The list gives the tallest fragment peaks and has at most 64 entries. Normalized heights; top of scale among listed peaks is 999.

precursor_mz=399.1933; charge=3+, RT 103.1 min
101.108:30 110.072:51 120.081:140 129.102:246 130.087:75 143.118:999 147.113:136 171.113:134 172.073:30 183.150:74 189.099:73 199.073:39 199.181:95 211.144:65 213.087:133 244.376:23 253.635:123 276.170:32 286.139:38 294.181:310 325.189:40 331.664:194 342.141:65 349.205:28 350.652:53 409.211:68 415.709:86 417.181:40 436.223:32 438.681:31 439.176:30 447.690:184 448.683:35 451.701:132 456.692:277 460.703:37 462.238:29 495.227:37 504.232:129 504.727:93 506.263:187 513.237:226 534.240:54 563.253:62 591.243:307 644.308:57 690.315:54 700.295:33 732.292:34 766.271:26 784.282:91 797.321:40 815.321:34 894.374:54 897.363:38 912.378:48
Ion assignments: -
Suggested sequence: not identified

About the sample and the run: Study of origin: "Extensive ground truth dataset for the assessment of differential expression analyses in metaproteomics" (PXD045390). Cleaved with trypsin. Acquisition details: instrument Orbitrap Exploris 480, fragmentation HCD.